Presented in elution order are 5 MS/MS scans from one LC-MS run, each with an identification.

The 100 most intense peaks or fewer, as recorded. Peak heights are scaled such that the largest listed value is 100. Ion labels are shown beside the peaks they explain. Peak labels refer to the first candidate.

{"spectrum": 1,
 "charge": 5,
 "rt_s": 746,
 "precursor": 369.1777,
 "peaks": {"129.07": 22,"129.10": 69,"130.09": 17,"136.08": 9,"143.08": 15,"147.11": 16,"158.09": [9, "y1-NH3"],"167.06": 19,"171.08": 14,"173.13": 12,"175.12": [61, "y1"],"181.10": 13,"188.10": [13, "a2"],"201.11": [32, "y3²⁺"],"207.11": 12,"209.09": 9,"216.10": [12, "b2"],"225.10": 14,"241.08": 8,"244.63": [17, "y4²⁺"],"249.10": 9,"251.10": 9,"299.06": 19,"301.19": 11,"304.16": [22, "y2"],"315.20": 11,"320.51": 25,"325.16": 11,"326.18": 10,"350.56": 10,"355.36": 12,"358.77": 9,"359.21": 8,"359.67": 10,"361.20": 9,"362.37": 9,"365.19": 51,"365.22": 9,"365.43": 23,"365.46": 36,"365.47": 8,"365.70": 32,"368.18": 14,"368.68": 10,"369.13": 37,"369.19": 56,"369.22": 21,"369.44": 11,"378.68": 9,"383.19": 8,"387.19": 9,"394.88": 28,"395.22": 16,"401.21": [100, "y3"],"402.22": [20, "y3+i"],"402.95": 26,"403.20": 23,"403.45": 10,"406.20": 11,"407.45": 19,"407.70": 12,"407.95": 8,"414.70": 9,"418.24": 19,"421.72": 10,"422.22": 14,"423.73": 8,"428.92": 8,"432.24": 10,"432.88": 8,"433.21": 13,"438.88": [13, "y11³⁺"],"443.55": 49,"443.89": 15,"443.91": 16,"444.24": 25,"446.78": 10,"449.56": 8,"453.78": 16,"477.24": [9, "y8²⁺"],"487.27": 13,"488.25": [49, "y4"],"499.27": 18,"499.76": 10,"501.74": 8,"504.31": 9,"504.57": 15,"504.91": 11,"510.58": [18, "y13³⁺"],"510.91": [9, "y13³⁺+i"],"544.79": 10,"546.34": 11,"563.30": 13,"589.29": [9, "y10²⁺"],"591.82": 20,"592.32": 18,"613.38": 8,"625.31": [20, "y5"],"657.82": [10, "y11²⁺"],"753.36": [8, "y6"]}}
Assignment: NTPSQHSHSIQHSPER
Estimated confidence: 99%
Lower-ranked matches: none found
Mods: none; Molecular formula: C75H116N28O27; Intensity explained: 25%; Measured neutral mass: 1840.852 Da

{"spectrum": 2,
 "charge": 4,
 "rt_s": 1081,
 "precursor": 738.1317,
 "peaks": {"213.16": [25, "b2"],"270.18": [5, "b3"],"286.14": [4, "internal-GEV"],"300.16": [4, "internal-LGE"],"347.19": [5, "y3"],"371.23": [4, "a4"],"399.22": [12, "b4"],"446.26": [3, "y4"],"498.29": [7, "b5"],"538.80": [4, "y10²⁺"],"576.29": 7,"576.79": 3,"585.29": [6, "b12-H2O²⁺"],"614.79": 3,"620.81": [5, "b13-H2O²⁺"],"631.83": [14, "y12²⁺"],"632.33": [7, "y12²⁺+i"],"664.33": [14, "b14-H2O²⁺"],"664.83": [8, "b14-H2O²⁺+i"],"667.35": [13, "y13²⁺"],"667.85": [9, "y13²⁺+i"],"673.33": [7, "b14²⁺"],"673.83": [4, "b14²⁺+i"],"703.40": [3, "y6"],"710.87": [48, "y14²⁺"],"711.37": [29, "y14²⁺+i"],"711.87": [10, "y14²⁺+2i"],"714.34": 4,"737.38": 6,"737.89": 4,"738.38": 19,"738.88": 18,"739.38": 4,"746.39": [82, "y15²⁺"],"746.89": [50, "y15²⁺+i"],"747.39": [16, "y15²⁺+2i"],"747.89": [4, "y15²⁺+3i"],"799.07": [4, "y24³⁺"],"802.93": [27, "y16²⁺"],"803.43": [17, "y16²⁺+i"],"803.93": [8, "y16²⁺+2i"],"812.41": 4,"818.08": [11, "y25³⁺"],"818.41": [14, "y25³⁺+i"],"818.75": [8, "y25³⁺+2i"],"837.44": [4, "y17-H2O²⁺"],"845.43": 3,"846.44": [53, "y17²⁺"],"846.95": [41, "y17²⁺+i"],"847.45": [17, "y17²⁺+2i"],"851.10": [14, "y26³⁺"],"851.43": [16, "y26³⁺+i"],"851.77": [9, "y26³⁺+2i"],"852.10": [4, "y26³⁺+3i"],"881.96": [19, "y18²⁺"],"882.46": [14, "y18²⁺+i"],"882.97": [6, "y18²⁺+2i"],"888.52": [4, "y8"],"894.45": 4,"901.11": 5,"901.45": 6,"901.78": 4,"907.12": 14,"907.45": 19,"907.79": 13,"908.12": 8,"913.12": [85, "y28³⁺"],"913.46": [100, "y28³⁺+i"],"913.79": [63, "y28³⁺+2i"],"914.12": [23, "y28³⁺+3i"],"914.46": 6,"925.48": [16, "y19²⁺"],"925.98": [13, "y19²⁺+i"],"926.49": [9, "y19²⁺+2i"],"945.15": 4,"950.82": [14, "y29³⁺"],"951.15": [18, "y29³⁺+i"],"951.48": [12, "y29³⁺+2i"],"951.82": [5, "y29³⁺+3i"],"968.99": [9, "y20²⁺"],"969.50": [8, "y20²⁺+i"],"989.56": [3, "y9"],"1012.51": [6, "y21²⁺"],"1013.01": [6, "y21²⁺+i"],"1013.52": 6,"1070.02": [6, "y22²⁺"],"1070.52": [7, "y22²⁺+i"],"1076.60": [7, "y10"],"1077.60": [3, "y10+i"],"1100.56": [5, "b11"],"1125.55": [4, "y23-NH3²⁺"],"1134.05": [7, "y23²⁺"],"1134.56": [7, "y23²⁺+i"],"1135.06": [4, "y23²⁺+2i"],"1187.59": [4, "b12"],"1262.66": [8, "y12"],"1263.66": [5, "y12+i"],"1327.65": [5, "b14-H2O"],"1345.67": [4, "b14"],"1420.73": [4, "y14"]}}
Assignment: VLGEVGKQDSSSASLASAGESTGKKEVAEK
Estimated confidence: 99%
Lower-ranked matches: none found
Mods: none; Molecular formula: C122H209N35O49; Intensity explained: 88%; Measured neutral mass: 2948.498 Da

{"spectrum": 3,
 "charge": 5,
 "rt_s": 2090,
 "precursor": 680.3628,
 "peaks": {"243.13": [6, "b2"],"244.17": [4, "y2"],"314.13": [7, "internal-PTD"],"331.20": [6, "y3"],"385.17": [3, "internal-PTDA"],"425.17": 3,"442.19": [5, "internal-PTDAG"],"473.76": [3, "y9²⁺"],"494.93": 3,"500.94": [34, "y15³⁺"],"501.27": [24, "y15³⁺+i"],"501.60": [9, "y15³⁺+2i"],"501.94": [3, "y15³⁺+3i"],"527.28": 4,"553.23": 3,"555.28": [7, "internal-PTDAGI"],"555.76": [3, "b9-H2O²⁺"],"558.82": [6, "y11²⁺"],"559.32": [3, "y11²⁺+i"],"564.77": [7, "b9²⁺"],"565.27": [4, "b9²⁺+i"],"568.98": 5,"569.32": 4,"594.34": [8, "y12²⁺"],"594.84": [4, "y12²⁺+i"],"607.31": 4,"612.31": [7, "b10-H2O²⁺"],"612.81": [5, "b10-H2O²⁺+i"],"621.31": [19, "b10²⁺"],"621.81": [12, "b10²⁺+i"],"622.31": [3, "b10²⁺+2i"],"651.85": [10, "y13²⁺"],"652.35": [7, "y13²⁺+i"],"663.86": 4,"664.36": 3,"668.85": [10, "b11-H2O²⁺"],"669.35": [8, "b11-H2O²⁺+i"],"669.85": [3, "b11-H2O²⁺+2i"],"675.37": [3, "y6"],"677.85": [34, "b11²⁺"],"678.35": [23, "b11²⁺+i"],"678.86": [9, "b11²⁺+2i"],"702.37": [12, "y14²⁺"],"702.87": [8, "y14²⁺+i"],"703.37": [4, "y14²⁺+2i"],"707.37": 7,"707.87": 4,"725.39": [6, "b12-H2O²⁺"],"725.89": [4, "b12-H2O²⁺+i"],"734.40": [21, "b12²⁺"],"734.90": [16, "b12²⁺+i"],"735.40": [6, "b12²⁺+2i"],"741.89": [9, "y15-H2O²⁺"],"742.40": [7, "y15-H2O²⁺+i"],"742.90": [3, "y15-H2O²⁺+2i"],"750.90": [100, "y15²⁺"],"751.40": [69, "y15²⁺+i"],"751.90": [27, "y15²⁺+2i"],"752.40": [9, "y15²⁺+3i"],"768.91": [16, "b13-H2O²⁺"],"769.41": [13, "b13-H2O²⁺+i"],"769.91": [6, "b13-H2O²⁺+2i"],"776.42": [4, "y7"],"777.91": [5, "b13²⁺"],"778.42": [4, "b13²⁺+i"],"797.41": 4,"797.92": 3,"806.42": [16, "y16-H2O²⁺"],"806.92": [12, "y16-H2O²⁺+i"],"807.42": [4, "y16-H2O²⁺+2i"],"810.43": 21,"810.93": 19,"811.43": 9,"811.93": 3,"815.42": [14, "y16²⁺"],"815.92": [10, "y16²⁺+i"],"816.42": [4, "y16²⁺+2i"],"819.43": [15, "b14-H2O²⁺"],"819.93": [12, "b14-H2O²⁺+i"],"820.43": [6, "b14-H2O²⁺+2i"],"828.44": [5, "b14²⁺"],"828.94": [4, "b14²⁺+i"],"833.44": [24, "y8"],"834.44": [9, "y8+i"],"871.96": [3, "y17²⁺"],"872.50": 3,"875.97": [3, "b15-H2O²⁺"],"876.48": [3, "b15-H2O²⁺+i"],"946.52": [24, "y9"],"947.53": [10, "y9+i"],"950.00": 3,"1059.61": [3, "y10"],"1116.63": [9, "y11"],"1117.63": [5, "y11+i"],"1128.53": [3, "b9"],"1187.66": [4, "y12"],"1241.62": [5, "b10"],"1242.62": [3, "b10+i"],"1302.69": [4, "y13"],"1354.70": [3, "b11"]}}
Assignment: EIDKNDHLYILLSTLEPTDAGILGTTKDSPK
Estimated confidence: 99%
Lower-ranked matches: none found
Mods: none; Molecular formula: C150H245N37O52; Intensity explained: 89%; Measured neutral mass: 3396.778 Da

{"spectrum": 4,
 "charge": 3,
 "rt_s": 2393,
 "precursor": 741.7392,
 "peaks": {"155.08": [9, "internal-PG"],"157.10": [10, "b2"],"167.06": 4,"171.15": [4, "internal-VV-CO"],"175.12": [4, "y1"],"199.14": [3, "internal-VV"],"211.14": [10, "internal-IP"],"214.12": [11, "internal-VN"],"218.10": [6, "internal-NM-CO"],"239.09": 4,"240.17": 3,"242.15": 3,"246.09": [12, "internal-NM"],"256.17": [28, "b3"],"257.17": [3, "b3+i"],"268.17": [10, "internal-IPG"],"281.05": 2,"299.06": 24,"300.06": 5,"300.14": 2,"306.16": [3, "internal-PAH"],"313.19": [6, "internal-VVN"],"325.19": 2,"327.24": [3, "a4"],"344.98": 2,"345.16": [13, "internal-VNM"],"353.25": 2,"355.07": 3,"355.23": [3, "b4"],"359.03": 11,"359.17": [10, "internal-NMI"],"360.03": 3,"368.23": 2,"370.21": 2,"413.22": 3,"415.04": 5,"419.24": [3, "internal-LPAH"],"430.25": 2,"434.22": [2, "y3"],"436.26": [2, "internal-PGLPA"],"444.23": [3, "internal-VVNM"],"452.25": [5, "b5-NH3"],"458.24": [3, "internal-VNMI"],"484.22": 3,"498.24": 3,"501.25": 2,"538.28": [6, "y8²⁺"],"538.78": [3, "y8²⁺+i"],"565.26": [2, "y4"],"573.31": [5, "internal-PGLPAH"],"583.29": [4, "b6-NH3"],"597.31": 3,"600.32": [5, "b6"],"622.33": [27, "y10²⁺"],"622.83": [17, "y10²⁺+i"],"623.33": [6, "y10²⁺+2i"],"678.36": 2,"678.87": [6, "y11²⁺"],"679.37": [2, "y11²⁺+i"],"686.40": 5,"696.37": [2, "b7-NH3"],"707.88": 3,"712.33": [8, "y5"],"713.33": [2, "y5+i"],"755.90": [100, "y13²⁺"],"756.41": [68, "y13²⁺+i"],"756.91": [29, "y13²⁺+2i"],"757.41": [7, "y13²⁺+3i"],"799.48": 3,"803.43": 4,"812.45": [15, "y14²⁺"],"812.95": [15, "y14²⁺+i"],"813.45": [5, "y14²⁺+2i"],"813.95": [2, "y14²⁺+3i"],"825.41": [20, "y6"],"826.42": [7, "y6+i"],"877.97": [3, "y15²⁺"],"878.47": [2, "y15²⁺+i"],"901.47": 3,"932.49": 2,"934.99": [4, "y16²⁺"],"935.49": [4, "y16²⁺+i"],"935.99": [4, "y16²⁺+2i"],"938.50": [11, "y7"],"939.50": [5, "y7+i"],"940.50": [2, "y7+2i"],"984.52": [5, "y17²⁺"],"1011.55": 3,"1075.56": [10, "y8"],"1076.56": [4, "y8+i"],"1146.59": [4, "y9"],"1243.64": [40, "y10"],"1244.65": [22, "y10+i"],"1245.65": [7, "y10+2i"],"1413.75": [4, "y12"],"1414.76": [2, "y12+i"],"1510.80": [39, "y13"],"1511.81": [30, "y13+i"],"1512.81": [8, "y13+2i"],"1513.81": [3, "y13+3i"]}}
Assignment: GVVVNMIPGLPAHILFMC[+57.0215]VR
Estimated confidence: 99%
Lower-ranked matches: none found
Mods: carbamidomethylation on C18; Molecular formula: C101H167N27O23S3; Intensity explained: 86%; Measured neutral mass: 2222.196 Da

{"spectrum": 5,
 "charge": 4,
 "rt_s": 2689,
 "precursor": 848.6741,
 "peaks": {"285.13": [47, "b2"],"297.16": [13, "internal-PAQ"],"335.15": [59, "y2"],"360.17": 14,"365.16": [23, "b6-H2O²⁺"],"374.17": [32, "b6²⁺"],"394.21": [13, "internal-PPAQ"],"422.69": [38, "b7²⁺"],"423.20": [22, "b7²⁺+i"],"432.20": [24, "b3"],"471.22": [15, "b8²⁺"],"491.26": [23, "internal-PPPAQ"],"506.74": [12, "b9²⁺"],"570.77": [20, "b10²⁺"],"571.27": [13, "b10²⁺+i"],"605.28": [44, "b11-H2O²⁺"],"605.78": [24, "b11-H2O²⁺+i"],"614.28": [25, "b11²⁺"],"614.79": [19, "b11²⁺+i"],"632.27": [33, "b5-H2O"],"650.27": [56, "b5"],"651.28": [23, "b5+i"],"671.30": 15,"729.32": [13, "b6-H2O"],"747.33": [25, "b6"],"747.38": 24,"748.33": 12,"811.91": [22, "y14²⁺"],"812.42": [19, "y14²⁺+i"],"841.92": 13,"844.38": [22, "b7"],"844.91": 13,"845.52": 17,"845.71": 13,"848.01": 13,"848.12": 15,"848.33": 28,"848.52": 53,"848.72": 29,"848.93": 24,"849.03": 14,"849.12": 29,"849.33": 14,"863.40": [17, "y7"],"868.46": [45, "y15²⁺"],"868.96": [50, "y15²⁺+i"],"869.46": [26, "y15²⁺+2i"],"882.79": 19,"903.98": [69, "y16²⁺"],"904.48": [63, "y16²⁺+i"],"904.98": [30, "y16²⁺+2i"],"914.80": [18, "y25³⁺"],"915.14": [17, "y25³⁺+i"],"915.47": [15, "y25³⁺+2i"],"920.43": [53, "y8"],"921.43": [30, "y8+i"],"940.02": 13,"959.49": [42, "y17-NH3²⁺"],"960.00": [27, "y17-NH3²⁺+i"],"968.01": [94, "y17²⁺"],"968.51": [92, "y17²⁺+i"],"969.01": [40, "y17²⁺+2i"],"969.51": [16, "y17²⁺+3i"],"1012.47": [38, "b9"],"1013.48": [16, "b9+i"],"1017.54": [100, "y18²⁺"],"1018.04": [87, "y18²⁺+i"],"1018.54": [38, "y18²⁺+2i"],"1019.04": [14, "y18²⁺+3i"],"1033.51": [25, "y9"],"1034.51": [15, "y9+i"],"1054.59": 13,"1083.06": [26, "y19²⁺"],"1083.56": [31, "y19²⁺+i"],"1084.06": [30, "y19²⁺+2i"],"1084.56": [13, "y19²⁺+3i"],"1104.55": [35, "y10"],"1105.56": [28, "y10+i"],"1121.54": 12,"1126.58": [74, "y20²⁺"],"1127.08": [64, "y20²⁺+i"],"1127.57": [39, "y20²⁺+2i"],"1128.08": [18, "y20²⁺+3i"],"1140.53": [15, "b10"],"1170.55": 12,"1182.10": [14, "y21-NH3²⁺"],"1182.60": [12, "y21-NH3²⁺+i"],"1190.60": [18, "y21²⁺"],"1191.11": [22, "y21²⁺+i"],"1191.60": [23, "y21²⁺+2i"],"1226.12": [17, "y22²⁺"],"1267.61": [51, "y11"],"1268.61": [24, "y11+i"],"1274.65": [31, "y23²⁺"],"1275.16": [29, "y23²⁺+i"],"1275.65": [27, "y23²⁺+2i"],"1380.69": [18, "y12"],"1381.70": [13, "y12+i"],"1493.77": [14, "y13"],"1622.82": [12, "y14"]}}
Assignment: FHFMSPPPAQSMVQALELLYALGGLDKDC[+57.0215]R
Estimated confidence: 99%
Lower-ranked matches: none found
Mods: carbamidomethylation on C29; Molecular formula: C152H235N39O43S3; Intensity explained: 86%; Measured neutral mass: 3390.667 Da

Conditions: Organism(s): Homo sapiens. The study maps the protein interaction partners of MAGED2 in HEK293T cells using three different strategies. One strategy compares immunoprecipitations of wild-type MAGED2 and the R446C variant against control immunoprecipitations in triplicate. The sample: strain: HEK293T; material: cells; treatment: MAGED2 wild type bait; genotype: MAGED2 wild type. Protease used: trypsin. The method of fragmentation was HCD.